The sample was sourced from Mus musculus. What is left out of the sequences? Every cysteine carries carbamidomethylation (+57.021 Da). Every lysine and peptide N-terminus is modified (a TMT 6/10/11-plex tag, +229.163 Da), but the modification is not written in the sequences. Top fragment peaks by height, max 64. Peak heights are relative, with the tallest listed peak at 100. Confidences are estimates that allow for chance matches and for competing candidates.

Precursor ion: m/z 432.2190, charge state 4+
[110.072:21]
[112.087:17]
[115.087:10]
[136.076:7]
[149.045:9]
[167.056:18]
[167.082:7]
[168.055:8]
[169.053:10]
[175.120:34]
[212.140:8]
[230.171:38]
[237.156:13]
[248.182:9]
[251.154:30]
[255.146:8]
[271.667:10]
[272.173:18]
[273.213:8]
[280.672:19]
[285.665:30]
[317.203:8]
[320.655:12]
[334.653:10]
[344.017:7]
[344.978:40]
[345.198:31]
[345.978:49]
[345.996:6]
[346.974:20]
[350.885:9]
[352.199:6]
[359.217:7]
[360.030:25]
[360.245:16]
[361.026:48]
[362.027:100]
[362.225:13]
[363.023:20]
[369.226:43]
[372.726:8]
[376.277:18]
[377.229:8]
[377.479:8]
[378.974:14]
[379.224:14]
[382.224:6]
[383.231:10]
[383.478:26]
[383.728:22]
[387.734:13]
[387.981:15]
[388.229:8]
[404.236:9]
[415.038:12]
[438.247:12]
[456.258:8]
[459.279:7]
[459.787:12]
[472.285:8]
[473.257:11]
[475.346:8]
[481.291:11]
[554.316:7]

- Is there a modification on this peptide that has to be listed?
  Yes, report phosphorylation on S3 and phosphorylation on S8.

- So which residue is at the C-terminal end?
  That is arginine (R).

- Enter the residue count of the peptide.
  Number of residues: 11.

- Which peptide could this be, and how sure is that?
  1. DRS(+79.97)PLRRS(+79.97)PPR, 99%

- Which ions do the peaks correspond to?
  [(112.09, "imm(R-NH3)"), (175.12, "y1"), (230.17, "whole tag"), (251.15, "b2++"), (255.15, "y2-NH3"), (272.17, "y2"), (285.67, "b3-H3PO4++"), (317.20, "a1"), (334.65, "b3++"), (345.20, "b1"), (352.20, "y3-NH3"), (369.23, "y3"), (438.25, "y4-H3PO4")]

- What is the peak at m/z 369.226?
  What appears at m/z 369.226 is y3, namely the last 3 residues (PPR), charge 1+.

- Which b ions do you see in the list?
  b1, b2 and b3.

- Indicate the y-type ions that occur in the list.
  y1, y2 and y3.